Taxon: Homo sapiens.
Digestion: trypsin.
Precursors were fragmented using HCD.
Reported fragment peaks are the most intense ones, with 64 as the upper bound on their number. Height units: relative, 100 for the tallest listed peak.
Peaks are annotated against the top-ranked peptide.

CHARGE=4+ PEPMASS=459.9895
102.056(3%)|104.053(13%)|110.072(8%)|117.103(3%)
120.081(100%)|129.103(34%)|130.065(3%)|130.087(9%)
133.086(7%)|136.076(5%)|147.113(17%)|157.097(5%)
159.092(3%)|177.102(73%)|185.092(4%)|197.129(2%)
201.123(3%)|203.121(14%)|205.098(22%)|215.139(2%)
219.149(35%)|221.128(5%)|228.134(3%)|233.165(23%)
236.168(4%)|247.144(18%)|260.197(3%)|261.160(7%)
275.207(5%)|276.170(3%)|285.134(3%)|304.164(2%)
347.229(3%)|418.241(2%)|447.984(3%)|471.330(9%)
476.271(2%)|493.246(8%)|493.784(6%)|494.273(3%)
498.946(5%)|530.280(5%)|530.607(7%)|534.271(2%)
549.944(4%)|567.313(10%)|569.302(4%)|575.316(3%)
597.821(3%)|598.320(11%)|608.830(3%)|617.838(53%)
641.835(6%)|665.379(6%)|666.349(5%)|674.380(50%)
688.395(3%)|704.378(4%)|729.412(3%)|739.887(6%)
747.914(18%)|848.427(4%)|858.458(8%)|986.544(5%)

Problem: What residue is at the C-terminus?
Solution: It is lysine (K).

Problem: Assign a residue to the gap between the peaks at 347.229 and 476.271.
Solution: Spacing 129.042 -> glutamate (E), residue mass 129.043.

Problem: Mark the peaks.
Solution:
102.056 E immonium
104.053 M immonium
110.072 H immonium
120.081 F immonium
129.103 y1-H2O
130.087 y1-NH3
147.113 y1
203.121 a2
260.197 y2
347.229 y3
476.271 y4
569.302 y14³⁺
597.821 y10²⁺
666.349 y11²⁺
704.378 y6
739.887 y12²⁺

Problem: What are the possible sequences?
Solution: MVQFHFTNKDLESLK
P(correct): 0.99
Could also be: none in contention

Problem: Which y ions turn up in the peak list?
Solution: y1, y2, y3, y4, y6, y10, y11, y12 and y14.

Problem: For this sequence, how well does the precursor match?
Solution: Error in ppm: +2.7 (calculated m/z 459.9883).